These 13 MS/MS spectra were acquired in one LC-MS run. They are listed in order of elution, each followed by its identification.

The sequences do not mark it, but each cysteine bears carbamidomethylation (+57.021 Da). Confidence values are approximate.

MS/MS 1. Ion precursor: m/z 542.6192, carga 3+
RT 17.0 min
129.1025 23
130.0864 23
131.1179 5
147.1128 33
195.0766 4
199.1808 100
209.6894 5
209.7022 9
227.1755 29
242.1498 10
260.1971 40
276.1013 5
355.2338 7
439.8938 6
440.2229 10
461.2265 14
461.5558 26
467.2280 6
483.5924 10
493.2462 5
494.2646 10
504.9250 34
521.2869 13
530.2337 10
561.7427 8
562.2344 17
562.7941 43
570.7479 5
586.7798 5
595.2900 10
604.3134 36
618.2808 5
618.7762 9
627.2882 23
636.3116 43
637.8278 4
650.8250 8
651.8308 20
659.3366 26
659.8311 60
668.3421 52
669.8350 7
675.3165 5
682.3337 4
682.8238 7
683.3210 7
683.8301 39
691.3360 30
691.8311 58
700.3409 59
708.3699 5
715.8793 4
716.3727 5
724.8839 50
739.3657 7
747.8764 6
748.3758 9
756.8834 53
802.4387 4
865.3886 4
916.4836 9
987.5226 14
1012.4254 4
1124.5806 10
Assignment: ILQM(+15.99)HANQREEIK
Match confidence: high, 99%
Alternatives: none
Precursor error: +0.2 ppm
Bond coverage: 9 of 12
Marked peaks: {"199.1808": "a2", "700.3409": "y11^2", "691.8311": "y11-17^2", "756.8834": "y12^2", "668.3421": "y11-64^2", "724.8839": "y12-64^2", "636.3116": "y10^2", "562.7941": "y9^2", "260.1971": "y2", "683.8301": "b11^2", "604.3134": "y10-64^2", "504.9250": "y12^3", "147.1128": "y1", "691.3360": "y11-18^2", "227.1755": "b2", "129.1025": "y1-18", "130.0864": "y1-17", "987.5226": "y8", "521.2869": "precursor-64^3", "1124.5806": "y9", "242.1498": "int(LQ)", "494.2646": "y8^2", "916.4836": "y7", "748.3758": "y12-17^2", "355.2338": "b3", "747.8764": "y12-18^2", "467.2280": "y11^3", "675.3165": "b11-17^2", "276.1013": "int(QM(+15.99))", "802.4387": "y6"}

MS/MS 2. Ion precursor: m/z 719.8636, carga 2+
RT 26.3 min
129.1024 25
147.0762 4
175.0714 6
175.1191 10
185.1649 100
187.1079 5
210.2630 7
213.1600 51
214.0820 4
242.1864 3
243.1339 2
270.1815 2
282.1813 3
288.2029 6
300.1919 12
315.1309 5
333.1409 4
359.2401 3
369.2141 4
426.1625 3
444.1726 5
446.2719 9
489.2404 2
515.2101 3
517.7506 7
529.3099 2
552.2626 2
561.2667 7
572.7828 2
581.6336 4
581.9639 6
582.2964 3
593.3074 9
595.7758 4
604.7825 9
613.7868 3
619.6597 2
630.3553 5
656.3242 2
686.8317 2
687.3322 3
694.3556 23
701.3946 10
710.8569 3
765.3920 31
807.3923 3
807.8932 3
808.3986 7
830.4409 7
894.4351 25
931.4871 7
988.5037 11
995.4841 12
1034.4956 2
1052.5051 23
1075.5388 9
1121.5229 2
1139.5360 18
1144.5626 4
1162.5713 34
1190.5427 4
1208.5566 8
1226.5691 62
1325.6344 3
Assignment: LVSSGTEATM(+15.99)SALR
Match confidence: high, 99%
Alternatives: none
Precursor error: -0.5 ppm
Bond coverage: 13 of 13
Marked peaks: {"185.1649": "a2", "1226.5691": "y12", "213.1600": "b2", "1162.5713": "y12-64", "765.3920": "y7", "894.4351": "y8", "694.3556": "y6", "1052.5051": "y10", "1139.5360": "y11", "300.1919": "b3", "995.4841": "y9", "988.5037": "y10-64", "175.1191": "y1", "701.3946": "y7-64", "1075.5388": "y11-64", "446.2719": "y4", "604.7825": "y12-18^2", "593.3074": "y5", "1208.5566": "y12-18", "830.4409": "y8-64", "561.2667": "y11-18^2", "517.7506": "y10-18^2", "931.4871": "y9-64", "175.0714": "int(SS)", "288.2029": "y2", "630.3553": "y6-64", "187.1079": "int(VS)", "333.1409": "int(SSGT)", "369.2141": "b4-18", "147.0762": "int(SS-28)", "613.7868": "y12^2", "710.8569": "precursor-18^2", "359.2401": "y3", "282.1813": "b3-18", "1325.6344": "y13", "529.3099": "y5-64", "1121.5229": "y11-18", "489.2404": "y9-18^2", "1034.4956": "y10-18", "656.3242": "b7-18"}

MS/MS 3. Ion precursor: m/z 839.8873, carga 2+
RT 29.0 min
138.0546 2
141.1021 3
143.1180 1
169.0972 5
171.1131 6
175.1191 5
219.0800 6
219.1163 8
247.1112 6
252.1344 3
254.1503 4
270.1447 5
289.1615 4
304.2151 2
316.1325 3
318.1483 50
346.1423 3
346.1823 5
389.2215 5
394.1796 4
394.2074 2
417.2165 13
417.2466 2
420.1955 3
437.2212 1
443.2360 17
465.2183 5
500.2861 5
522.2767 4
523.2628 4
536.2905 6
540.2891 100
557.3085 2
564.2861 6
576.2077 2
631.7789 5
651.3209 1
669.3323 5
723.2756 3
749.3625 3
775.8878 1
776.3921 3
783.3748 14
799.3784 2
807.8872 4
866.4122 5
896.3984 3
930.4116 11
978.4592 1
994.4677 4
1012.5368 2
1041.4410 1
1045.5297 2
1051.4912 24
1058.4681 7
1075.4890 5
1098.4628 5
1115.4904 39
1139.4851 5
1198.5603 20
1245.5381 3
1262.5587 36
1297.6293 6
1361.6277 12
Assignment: VAM(+15.99)VFGQM(+15.99)NEPPGNR
Match confidence: high, 99%
Alternatives: none
Precursor error: -0.2 ppm
Bond coverage: 13 of 14
Marked peaks: {"540.2891": "y5", "318.1483": "b3", "1115.4904": "y10", "1262.5587": "y11", "1051.4912": "y10-64", "1198.5603": "y11-64", "443.2360": "y4", "783.3748": "y7", "417.2165": "b4", "1361.6277": "y12", "930.4116": "y8", "219.1163": "int(M(+15.99)V-28)", "1058.4681": "y9", "1297.6293": "y12-64", "247.1112": "int(M(+15.99)V)", "536.2905": "a5", "564.2861": "b5", "171.1131": "b2", "219.0800": "int(AM(+15.99))", "175.1191": "y1", "346.1823": "y3", "866.4122": "y8-64", "669.3323": "y6", "1075.4890": "b10-64", "631.7789": "y11^2", "465.2183": "int(AM(+15.99)VF)", "389.2215": "a4", "1139.4851": "b10", "500.2861": "b5-64", "1098.4628": "y10-17", "523.2628": "y5-17", "289.1615": "y2", "994.4677": "y9-64", "394.1796": "int(M(+15.99)VF)", "807.8872": "precursor-64^2", "254.1503": "b3-64", "252.1344": "int(PPG)", "749.3625": "b7", "1245.5381": "y11-17", "896.3984": "b8", "557.3085": "b6-64", "143.1180": "a2", "651.3209": "y6-18", "1041.4410": "y9-17"}

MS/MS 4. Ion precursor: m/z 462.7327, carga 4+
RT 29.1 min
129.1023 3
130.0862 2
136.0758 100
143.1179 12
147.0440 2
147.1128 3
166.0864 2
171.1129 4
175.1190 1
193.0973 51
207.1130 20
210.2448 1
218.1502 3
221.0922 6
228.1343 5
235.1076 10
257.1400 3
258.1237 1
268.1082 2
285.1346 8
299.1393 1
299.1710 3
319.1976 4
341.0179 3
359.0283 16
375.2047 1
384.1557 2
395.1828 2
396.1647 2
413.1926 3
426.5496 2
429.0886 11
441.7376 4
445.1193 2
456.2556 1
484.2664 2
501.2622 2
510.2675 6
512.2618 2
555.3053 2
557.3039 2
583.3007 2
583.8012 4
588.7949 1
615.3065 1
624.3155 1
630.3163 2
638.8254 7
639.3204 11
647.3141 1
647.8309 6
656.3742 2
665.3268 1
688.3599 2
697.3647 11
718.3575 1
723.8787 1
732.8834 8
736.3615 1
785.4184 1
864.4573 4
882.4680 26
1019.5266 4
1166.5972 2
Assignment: GYYAVQFHPEVTHTAK
Match confidence: high, 99%
Alternatives: none
Precursor error: +0.8 ppm
Bond coverage: 14 of 15
Marked peaks: {"136.0758": "immonium Y", "193.0973": "a2", "882.4680": "y8", "207.1130": "int(YA-28)", "143.1179": "int(AV-28)", "639.3204": "y11-17^2", "697.3647": "y12^2", "235.1076": "int(YA)", "732.8834": "y13^2", "285.1346": "int(FH)", "638.8254": "y11-18^2", "221.0922": "b2", "647.8309": "y11^2", "510.2675": "y9^2", "228.1343": "int(VQ)", "583.8012": "y10^2", "441.7376": "y8^2", "1019.5266": "y9", "864.4573": "y8-18", "171.1129": "int(AV)", "319.1976": "y3", "218.1502": "y2", "147.1128": "y1", "413.1926": "int(QFH)", "129.1023": "y1-18", "257.1400": "int(FH-28)", "299.1710": "int(AVQ)", "501.2622": "y9-18^2", "656.3742": "y6", "512.2618": "int(VQFH)", "557.3039": "y5", "1166.5972": "y10", "130.0862": "y1-17", "688.3599": "y12-18^2", "384.1557": "b3", "456.2556": "y4", "723.8787": "y13-18^2", "785.4184": "y7", "665.3268": "int(PEVTHT)", "375.2047": "int(VQF)"}

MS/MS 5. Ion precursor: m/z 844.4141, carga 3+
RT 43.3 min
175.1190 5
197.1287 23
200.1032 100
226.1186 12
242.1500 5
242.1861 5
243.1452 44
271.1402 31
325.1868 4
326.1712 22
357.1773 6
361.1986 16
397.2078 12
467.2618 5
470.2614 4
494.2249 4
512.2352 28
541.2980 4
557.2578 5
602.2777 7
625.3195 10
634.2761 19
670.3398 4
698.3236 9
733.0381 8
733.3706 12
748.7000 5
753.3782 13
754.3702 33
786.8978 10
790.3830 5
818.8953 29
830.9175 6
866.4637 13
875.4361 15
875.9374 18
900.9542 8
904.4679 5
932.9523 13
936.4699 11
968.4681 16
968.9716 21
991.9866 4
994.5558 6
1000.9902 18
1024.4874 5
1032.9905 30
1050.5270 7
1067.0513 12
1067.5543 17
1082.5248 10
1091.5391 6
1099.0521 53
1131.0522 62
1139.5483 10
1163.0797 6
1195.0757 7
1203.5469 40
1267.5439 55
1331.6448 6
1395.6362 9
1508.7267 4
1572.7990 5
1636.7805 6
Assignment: AAGAPVEADIGALKPGEM(+15.99)M(+15.99)TVEWR
Match confidence: high, 99%
Alternatives: none
Precursor error: +0.3 ppm
Bond coverage: 15 of 23
Marked peaks: {"200.1032": "b3", "1131.0522": "y20^2", "1267.5439": "y10", "1099.0521": "y20-64^2", "243.1452": "a4", "1203.5469": "y10-64", "271.1402": "b4", "1032.9905": "y18^2", "818.8953": "y14^2", "512.2352": "int(PVEAD)", "197.1287": "int(PV)", "326.1712": "int(PVE)", "968.9716": "y17^2+i", "634.2761": "y10^2", "875.9374": "y15^2+i", "1000.9902": "y18-64^2", "968.4681": "y17^2", "361.1986": "y2", "875.4361": "y15^2", "932.9523": "y16^2", "397.2078": "int(APVE)", "226.1186": "int(GAP)", "936.4699": "y17-64^2", "625.3195": "int(PVEADI)", "786.8978": "y14-64^2", "1082.5248": "y19^2", "698.3236": "y11^2", "1395.6362": "y11", "900.9542": "y16-64^2", "1050.5270": "y19-64^2", "602.2777": "y10-64^2", "1195.0757": "y22^2", "1163.0797": "y22-64^2", "357.1773": "int(ADIG)", "1331.6448": "y11-64", "1636.7805": "y14", "242.1861": "int(LK)", "175.1190": "y1", "467.2618": "b6", "790.3830": "y13^2", "242.1500": "int(IGA)", "325.1868": "int(GAPV)", "1508.7267": "y12"}

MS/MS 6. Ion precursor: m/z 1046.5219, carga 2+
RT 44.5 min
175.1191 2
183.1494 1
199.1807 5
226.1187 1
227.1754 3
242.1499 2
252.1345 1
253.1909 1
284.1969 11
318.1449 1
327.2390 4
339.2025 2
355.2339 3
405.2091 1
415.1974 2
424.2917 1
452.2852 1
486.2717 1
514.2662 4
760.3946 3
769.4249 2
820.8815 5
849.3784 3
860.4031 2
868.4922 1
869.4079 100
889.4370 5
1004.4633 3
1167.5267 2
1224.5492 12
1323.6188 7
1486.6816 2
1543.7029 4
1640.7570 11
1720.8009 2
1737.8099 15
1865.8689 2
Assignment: LIGAPPGYVGYDEGGQLTER
Match confidence: high, 99%
Alternatives: none
Precursor error: +0.9 ppm
Bond coverage: 14 of 19
Marked peaks: {"869.4079": "y16^2", "1737.8099": "y16", "1224.5492": "y11", "1640.7570": "y15", "284.1969": "b3", "1323.6188": "y12", "199.1807": "a2", "820.8815": "y15^2", "889.4370": "y8", "327.2390": "a4", "1543.7029": "y14", "514.2662": "int(PPGYV)", "227.1754": "b2", "355.2339": "b4", "760.3946": "y7", "1004.4633": "y9", "242.1499": "int(QL)", "339.2025": "int(IGAP)", "415.1974": "int(PPGY)", "175.1191": "y1", "769.4249": "b8", "1865.8689": "y18", "1486.6816": "y13", "1167.5267": "y10", "860.4031": "y16-18^2", "868.4922": "b9", "424.2917": "a5", "405.2091": "y3", "252.1345": "int(PPG)", "318.1449": "int(PGY)", "226.1187": "int(GAP)", "452.2852": "b5"}

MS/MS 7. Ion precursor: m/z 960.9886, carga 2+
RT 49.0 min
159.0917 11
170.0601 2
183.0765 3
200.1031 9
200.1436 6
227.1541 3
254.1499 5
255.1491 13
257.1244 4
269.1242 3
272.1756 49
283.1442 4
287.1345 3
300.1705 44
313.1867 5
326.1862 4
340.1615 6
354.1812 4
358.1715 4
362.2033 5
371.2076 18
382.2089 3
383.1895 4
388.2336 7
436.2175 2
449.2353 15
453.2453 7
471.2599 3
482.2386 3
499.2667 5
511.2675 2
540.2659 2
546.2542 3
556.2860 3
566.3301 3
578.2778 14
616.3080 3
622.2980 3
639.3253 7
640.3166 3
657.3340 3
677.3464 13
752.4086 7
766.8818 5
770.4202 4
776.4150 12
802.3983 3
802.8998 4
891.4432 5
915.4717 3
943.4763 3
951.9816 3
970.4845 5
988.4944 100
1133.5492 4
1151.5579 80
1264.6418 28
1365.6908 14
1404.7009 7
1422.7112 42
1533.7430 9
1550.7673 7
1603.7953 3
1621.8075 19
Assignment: WLAQGTIYPDVVESGGTK
Match confidence: high, 99%
Alternatives: none
Precursor error: -0.1 ppm
Bond coverage: 13 of 17
Marked peaks: {"988.4944": "y10", "1151.5579": "y11", "272.1756": "a2", "300.1705": "b2", "1422.7112": "y14", "1264.6418": "y12", "1621.8075": "y16", "371.2076": "b3", "449.2353": "y5", "578.2778": "y6", "1365.6908": "y13", "677.3464": "y7", "776.4150": "y8", "159.0917": "immonium W", "200.1031": "int(AQ)", "1533.7430": "y15-17", "1550.7673": "y15", "752.4086": "b7-18", "639.3253": "b6-18", "1404.7009": "y14-18", "499.2667": "b4", "362.2033": "y4", "970.4845": "y10-18", "766.8818": "y15-18^2", "891.4432": "y9", "313.1867": "int(LAQ)", "770.4202": "b7", "1133.5492": "y11-18", "358.1715": "int(AQGT)", "802.8998": "y16-17^2", "257.1244": "int(AQG)", "657.3340": "b6", "951.9816": "precursor-18^2", "802.3983": "y16-18^2", "269.1242": "int(QGT-18)", "287.1345": "int(QGT)", "1603.7953": "y16-18", "482.2386": "b4-17", "556.2860": "b5", "915.4717": "b8-18", "540.2659": "int(PDVVE)"}

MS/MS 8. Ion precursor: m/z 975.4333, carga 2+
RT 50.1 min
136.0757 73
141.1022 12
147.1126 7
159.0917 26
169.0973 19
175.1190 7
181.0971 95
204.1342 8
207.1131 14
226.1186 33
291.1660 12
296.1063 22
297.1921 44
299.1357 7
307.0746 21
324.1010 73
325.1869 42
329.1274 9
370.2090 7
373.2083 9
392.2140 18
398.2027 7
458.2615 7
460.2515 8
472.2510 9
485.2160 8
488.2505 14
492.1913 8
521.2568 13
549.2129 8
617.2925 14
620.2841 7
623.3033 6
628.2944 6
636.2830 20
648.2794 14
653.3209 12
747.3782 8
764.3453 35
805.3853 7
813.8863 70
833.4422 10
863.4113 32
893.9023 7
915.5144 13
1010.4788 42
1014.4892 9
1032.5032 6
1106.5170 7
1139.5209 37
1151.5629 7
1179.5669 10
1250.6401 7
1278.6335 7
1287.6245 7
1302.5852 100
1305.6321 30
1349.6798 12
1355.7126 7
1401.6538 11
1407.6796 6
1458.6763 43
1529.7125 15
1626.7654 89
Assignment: YCPAGVYEFVQDETSGK
Match confidence: high, 99%
Alternatives: none
Precursor error: +0.4 ppm
Bond coverage: 16 of 16
Marked peaks: {"1302.5852": "y11", "1626.7654": "y15", "324.1010": "b2", "136.0757": "immonium Y", "813.8863": "y15^2", "1458.6763": "y13", "1010.4788": "y9", "325.1869": "int(PAGV)", "1139.5209": "y10", "764.3453": "y7", "226.1186": "int(PAG)", "863.4113": "y8", "296.1063": "a2", "636.2830": "y6", "169.0973": "int(PA)", "392.2140": "y4", "1529.7125": "y14", "488.2505": "int(PAGVY)", "648.2794": "b6", "617.2925": "int(PAGVYE)", "521.2568": "y5", "141.1022": "int(PA-28)", "291.1660": "y3", "1401.6538": "y12", "329.1274": "int(CPA)", "204.1342": "y2", "549.2129": "b5", "492.1913": "b4", "620.2841": "a6", "147.1126": "y1", "893.9023": "y16^2"}

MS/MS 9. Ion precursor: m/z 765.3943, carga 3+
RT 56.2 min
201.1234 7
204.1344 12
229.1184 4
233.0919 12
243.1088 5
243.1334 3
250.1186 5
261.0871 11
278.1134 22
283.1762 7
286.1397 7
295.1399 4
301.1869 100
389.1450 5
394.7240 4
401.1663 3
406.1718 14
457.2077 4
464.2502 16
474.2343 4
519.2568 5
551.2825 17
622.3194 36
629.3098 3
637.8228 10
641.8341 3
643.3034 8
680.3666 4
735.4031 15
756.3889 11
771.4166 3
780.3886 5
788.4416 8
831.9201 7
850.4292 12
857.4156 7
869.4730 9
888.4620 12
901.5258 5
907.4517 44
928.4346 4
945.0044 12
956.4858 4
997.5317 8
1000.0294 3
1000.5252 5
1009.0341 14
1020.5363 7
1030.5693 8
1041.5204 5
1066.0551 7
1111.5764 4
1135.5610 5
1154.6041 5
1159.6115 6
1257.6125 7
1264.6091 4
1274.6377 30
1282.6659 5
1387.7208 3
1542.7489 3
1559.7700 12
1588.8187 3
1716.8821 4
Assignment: YNQLLRIEEDLGDIASYPGK
Match confidence: high, 99%
Alternatives: none
Precursor error: +0.9 ppm
Bond coverage: 18 of 19
Marked peaks: {"301.1869": "y3", "907.4517": "y9", "622.3194": "y6", "1274.6377": "b10", "278.1134": "b2", "551.2825": "y5", "464.2502": "y4", "735.4031": "y7", "406.1718": "b3", "1009.0341": "y18^2", "1559.7700": "b13", "945.0044": "y17^2", "850.4292": "y8", "888.4620": "y16^2", "204.1344": "y2", "261.0871": "b2-17", "637.8228": "b10^2", "788.4416": "b6", "1030.5693": "b8", "201.1234": "int(DL-28)", "831.9201": "y15^2", "1257.6125": "b10-17", "1066.0551": "y19^2", "283.1762": "y3-18", "286.1397": "int(DLG)", "1020.5363": "y10", "1159.6115": "b9", "780.3886": "b13^2", "901.5258": "b7", "389.1450": "b3-17", "519.2568": "b4", "1135.5610": "y11", "1000.5252": "y18-17^2", "243.1088": "int(NQ)", "250.1186": "a2", "1264.6091": "y12", "229.1184": "int(DL)", "394.7240": "b6^2", "629.3098": "b10-17^2", "243.1334": "int(IE)", "1387.7208": "b11", "771.4166": "b6-17", "1000.0294": "y18-18^2", "1542.7489": "b13-17", "401.1663": "int(DLGD)"}

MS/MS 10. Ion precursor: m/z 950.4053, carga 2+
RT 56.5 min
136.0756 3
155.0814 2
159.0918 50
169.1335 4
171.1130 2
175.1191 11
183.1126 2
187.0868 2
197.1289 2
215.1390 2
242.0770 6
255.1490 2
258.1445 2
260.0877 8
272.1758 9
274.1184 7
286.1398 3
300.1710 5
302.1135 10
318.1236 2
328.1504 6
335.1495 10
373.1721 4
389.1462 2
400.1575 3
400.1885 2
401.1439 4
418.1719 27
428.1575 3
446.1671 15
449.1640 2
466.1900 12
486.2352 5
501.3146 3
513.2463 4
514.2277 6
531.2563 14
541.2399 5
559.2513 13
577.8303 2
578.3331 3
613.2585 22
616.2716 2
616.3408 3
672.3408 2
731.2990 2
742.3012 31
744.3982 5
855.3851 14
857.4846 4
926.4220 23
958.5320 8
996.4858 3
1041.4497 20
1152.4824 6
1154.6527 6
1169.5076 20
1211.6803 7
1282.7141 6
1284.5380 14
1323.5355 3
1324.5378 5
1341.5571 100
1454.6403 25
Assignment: GSDWLGDQDAIEFMCR
Match confidence: high, 99%
Alternatives: none
Precursor error: +1.7 ppm
Bond coverage: 13 of 15
Marked peaks: {"1341.5571": "y11", "159.0918": "immonium W", "742.3012": "y5", "418.1719": "a4", "1454.6403": "y12", "926.4220": "y7", "613.2585": "y4", "1041.4497": "y8", "1169.5076": "y9", "446.1671": "b4", "1284.5380": "y10", "531.2563": "a5", "855.3851": "y6", "559.2513": "b5", "466.1900": "y3", "175.1191": "y1", "302.1135": "int(DW)", "335.1495": "y2", "272.1758": "int(WL-28)", "260.0877": "b3", "274.1184": "int(DW-28)", "242.0770": "b3-18", "1152.4824": "y9-17", "300.1710": "int(WL)", "541.2399": "b5-18", "1324.5378": "y11-17", "428.1575": "b4-18", "1323.5355": "y11-18", "286.1398": "int(LGD)", "318.1236": "y2-17", "731.2990": "b7", "449.1640": "y3-17", "616.2716": "b6", "389.1462": "int(SDW)", "171.1130": "int(LG)"}

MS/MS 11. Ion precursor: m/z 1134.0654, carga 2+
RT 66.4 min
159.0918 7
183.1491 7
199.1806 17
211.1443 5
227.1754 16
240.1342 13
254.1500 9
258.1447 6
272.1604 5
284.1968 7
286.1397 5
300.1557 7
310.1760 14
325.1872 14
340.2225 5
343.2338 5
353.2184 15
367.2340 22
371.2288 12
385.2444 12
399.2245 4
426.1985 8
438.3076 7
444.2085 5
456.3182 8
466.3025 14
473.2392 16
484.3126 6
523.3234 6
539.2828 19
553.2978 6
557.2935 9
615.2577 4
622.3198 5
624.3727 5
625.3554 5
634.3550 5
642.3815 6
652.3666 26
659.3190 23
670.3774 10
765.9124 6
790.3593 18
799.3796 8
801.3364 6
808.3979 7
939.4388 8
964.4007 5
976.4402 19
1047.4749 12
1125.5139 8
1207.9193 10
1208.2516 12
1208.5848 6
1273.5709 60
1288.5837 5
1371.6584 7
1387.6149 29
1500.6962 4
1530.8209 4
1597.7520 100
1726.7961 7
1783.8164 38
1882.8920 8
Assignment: LLGTVGEPINPEAWMWYYK
Match confidence: high, 99%
Alternatives: none
Precursor error: +1.3 ppm
Bond coverage: 15 of 18
Marked peaks: {"1597.7520": "y12", "1273.5709": "y9", "1783.8164": "y14", "1387.6149": "y10", "652.3666": "b7-18", "659.3190": "y4", "367.2340": "b4-18", "976.4402": "y6", "790.3593": "y5", "199.1806": "a2", "227.1754": "b2", "473.2392": "y3", "466.3025": "b5-18", "310.1760": "y2", "325.1872": "int(PIN)", "240.1342": "int(GTV-18)", "1047.4749": "y7", "385.2444": "b4", "371.2288": "int(LGTV)", "670.3774": "b7", "254.1500": "int(LGT-18)", "1882.8920": "y15", "799.3796": "y12^2", "456.3182": "a5", "183.1491": "int(PI-28)", "284.1968": "b3", "159.0918": "immonium W", "1726.7961": "y13", "484.3126": "b5", "642.3815": "a7", "258.1447": "int(GTV)", "801.3364": "int(PEAWMW)", "523.3234": "b6-18", "272.1604": "int(LGT)", "622.3198": "int(PINPEA)", "211.1443": "int(PI)", "286.1397": "int(VGE)", "615.2577": "int(PEAWM)", "1500.6962": "y11"}

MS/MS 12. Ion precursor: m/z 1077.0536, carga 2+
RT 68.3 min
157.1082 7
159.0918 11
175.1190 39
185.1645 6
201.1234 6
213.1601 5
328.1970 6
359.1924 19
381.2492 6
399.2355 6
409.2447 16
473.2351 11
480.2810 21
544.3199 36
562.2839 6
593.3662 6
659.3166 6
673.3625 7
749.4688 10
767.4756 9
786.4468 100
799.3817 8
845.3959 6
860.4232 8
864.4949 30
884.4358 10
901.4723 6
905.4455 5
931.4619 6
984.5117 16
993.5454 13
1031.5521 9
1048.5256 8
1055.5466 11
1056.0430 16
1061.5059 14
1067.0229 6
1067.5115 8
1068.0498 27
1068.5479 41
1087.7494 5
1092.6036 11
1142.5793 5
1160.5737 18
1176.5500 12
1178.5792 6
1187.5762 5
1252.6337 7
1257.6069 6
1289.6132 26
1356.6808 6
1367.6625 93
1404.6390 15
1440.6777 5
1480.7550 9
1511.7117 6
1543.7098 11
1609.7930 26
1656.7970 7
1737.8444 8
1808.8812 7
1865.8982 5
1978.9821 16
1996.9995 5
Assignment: (-17.03)-QLALAIRDEVCDLEQAGIR
Match confidence: high, 99%
Alternatives: none
Precursor error: -0.9 ppm
Bond coverage: 15 of 18
Marked peaks: {"786.4468": "y7", "1367.6625": "b12", "1068.5479": "precursor-17^2", "175.1190": "y1", "544.3199": "y5", "864.4949": "b8", "1068.0498": "precursor-18^2", "1289.6132": "y11", "1609.7930": "b14", "480.2810": "b5", "1160.5737": "y10", "1978.9821": "b18", "409.2447": "b4", "1404.6390": "y12", "1061.5059": "y9", "993.5454": "b9", "1543.7098": "y13-17", "1092.6036": "b10", "749.4688": "b7", "1480.7550": "b13", "1737.8444": "b15", "860.4232": "b15-18^2", "1808.8812": "b16", "1252.6337": "b11", "673.3625": "y6", "1656.7970": "y14-17", "157.1082": "y1-18", "399.2355": "y4-17", "328.1970": "y3-17", "381.2492": "a4", "901.4723": "y8", "593.3662": "b6", "1865.8982": "b17"}

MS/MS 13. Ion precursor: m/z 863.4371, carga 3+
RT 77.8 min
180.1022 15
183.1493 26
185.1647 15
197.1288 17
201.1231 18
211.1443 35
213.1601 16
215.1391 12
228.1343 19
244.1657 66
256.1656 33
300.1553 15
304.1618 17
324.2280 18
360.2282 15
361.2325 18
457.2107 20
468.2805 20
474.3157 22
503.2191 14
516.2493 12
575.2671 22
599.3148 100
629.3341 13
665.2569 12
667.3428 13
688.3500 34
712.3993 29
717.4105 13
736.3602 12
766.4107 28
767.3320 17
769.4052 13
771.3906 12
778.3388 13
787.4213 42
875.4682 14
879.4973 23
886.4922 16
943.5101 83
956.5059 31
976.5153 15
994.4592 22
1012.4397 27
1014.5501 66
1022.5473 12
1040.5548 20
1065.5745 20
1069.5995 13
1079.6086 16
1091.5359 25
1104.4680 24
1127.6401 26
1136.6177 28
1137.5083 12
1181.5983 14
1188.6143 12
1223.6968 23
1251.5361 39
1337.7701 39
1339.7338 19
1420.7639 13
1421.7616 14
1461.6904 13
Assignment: GVVMELEDCAFPLLAGVVITDDPK
Match confidence: high, 99%
Alternatives: none
Precursor error: -0.7 ppm
Bond coverage: 14 of 23
Marked peaks: {"943.5101": "y9", "1014.5501": "y10", "244.1657": "y2", "787.4213": "y7", "1337.7701": "y13", "1251.5361": "b11", "688.3500": "y6", "256.1656": "b3", "1127.6401": "y11", "1104.4680": "b10", "1223.6968": "y12-17", "575.2671": "y5", "228.1343": "int(AGV)", "324.2280": "int(PLL)", "886.4922": "y8", "180.1022": "y3^2", "503.2191": "int(MELE)", "1461.6904": "b13", "769.4052": "y7-18", "629.3341": "b6", "516.2493": "b5"}

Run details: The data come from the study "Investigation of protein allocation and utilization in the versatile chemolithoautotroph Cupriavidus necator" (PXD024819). Sampled organism(s): Cupriavidus necator H16. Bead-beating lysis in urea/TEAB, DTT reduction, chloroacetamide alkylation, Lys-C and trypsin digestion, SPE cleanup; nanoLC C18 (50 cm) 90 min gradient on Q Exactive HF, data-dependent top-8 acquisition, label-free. Conditions of this sample: strain: H16 (DSM 428); genome: GCA_000009285.2; material: whole cells; setting: chemostat steady state; medium: minimal medium, ammonium limitation (fructose carbon source); dilution rate: 0.20 per hour. Protease: trypsin. MS/MS on Q Exactive HF, fragmentation by HCD.